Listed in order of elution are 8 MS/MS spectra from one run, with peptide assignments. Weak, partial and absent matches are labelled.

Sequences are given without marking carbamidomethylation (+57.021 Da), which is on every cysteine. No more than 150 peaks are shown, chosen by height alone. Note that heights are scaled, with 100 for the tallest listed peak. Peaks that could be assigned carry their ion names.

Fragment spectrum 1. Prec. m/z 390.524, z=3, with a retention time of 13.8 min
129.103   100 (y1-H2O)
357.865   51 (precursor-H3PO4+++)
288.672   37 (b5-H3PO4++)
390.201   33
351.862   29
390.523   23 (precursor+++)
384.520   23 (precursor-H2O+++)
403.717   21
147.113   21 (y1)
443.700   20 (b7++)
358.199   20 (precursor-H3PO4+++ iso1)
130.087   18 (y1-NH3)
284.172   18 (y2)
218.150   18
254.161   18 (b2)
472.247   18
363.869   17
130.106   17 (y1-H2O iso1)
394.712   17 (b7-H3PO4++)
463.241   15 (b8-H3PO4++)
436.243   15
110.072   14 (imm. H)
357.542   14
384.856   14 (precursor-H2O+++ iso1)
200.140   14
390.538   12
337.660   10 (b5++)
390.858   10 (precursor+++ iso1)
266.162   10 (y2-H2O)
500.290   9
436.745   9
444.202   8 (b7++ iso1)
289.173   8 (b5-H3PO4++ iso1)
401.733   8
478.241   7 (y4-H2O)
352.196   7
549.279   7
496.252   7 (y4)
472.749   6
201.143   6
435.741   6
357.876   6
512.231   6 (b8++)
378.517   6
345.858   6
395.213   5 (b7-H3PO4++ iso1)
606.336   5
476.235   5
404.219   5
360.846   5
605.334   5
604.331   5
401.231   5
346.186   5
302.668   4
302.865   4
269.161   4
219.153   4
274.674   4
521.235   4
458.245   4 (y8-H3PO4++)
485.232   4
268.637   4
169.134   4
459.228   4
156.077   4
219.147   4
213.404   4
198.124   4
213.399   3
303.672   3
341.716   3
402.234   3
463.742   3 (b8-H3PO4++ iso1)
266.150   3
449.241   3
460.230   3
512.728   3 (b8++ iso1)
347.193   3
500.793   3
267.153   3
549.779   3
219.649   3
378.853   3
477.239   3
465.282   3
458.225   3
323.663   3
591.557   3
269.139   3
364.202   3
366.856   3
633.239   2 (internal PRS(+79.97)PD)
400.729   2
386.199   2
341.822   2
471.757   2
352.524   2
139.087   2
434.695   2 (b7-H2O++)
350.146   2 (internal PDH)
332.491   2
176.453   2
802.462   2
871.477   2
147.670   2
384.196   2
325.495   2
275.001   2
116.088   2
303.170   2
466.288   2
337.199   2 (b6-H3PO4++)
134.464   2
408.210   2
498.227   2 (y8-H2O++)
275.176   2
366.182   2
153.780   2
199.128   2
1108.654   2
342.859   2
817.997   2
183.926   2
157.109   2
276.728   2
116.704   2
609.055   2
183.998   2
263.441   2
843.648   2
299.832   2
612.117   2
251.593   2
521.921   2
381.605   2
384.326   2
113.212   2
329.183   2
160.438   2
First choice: RPPRS(+79.97)PDHK, probability 0.95
Calculated mass: 1168.5503 Da; Explained intensity: 50%; Backbone bonds with an ion: 4 of 8

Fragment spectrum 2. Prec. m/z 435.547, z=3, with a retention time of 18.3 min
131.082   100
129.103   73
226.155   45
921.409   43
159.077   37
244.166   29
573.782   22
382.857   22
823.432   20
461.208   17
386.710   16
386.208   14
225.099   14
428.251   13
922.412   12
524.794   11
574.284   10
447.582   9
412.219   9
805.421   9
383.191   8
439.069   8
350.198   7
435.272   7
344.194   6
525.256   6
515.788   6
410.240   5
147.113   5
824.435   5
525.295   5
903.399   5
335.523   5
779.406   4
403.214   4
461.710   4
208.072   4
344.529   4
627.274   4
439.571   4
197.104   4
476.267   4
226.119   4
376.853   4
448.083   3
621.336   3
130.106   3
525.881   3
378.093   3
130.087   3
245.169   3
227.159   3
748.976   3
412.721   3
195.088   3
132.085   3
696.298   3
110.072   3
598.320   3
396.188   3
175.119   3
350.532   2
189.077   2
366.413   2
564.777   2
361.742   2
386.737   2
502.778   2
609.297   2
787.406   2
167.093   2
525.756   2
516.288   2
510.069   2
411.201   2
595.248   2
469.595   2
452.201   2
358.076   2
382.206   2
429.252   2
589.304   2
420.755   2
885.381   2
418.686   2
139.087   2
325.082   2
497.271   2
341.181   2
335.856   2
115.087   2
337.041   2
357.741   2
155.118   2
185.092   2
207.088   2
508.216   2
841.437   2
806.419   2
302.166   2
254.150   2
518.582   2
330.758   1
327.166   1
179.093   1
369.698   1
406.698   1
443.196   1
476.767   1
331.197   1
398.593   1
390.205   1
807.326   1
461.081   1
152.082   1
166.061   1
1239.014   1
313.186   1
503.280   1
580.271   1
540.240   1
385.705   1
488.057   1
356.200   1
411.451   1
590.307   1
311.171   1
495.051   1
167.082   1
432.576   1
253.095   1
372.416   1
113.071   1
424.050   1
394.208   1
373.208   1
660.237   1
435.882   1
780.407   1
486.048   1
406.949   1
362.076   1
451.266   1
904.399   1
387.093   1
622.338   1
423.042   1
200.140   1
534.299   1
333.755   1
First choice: no reliable match

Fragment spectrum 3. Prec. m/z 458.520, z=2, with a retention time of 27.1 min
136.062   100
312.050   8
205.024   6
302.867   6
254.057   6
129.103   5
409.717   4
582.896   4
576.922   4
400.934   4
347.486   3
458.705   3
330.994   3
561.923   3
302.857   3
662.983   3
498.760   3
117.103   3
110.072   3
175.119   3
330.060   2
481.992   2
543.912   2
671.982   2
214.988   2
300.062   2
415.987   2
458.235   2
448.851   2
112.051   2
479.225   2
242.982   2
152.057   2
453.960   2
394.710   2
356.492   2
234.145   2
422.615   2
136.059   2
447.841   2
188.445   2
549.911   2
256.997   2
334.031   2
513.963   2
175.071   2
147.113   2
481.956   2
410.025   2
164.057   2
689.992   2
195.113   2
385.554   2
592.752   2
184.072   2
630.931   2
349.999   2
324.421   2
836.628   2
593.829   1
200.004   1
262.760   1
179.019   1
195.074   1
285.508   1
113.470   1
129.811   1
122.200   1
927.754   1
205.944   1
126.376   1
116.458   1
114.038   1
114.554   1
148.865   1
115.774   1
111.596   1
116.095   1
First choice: no confident match

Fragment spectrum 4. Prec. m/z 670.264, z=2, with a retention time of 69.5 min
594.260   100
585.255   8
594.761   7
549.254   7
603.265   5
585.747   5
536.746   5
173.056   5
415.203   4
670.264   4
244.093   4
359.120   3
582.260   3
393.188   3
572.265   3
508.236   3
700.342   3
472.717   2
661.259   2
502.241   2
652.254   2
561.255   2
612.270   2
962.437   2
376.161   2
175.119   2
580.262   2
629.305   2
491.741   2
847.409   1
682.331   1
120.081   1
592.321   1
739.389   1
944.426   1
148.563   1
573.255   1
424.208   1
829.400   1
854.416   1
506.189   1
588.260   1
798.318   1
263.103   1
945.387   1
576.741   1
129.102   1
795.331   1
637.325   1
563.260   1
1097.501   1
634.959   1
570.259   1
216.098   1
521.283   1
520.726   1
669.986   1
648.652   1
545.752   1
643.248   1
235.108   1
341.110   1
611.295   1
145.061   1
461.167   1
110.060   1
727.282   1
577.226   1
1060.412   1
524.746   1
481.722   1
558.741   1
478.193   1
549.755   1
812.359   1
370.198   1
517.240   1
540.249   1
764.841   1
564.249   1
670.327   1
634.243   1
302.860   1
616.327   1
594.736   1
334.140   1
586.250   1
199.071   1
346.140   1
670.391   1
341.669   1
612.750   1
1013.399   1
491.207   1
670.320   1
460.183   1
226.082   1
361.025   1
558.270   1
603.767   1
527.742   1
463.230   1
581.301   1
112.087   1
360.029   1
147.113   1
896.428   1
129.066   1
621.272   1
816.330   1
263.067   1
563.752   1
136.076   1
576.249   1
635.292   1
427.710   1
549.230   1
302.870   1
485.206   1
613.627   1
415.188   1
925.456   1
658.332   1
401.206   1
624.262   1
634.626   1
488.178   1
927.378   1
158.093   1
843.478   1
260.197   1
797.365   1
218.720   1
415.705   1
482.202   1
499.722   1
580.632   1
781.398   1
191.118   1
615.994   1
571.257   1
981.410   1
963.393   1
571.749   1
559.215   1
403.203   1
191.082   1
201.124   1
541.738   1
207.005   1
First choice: no peptide assigned

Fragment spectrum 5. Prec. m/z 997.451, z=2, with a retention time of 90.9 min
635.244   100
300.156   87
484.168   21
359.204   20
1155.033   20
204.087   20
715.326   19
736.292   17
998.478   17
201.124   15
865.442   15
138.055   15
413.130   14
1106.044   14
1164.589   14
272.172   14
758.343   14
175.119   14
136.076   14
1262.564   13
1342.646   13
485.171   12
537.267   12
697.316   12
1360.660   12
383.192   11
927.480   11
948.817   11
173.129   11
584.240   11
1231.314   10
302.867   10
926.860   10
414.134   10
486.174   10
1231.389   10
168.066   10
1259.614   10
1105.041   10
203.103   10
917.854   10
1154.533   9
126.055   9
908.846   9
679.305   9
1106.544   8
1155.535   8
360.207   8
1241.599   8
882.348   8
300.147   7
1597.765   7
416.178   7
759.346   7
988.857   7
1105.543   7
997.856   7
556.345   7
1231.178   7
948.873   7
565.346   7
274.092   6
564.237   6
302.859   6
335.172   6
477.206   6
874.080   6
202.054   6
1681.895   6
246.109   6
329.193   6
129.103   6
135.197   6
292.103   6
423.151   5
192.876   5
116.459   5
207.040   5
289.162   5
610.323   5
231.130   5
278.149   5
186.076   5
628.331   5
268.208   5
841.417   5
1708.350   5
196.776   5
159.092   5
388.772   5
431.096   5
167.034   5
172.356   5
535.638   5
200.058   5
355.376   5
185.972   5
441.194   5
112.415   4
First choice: unknown

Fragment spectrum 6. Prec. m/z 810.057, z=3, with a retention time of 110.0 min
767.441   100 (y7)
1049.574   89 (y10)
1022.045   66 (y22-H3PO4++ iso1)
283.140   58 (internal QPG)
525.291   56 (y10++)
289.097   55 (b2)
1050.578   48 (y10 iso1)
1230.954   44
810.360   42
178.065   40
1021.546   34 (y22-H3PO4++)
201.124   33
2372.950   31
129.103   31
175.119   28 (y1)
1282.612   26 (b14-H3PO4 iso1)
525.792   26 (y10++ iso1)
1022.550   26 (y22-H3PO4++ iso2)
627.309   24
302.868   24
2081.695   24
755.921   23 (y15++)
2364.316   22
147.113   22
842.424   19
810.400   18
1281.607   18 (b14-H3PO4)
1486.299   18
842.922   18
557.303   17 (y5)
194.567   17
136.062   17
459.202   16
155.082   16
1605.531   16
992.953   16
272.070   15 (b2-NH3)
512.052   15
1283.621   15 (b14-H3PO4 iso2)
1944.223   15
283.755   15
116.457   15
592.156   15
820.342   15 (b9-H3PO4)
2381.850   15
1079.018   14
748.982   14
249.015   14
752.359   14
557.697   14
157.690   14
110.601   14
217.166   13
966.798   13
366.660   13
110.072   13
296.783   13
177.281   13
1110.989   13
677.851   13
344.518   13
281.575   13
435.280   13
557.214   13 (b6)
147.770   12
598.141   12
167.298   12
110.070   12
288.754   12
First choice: CQPGGGPPS(+79.97)PPPGIPGQPLPSPTR, probability 0.90
Calculated mass: 2427.1406 Da; Explained intensity: 45%; Backbone bonds with an ion: 7 of 23

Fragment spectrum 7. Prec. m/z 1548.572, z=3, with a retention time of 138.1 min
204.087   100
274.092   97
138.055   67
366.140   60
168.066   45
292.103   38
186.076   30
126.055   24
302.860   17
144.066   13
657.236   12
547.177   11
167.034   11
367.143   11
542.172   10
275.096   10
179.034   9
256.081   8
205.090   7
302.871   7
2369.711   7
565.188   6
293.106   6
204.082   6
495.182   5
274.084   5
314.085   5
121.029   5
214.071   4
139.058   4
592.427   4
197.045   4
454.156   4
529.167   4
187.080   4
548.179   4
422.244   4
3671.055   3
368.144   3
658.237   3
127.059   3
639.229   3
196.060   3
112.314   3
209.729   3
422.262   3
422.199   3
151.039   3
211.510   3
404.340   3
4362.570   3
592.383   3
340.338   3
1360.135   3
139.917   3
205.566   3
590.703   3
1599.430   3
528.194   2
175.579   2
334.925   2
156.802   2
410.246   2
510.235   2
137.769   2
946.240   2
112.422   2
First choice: no reliable match

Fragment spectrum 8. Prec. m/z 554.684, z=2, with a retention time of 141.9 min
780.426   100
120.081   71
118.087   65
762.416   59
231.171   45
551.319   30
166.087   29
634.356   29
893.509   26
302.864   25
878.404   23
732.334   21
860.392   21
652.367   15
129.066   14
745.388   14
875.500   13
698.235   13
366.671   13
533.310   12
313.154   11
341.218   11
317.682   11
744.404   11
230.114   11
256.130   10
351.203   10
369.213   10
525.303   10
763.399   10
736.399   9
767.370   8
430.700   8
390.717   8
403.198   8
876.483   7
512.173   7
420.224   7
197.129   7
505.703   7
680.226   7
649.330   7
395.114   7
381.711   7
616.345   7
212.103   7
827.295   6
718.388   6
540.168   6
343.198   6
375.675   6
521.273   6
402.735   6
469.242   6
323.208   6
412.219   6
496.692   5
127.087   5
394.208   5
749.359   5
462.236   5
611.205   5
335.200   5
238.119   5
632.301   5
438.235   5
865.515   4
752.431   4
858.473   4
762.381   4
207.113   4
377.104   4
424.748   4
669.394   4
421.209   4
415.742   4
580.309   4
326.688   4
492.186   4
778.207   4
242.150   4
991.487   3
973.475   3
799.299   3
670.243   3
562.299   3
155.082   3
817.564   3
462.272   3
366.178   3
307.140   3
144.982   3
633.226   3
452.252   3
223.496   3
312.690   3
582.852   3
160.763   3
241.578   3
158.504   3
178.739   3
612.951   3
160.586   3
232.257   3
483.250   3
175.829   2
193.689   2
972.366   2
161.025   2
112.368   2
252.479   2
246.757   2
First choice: not identified

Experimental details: The sample comes from Homo sapiens. Enzymatic digestion was performed using trypsin. Instrument = Q Exactive HF; fragmentation = HCD.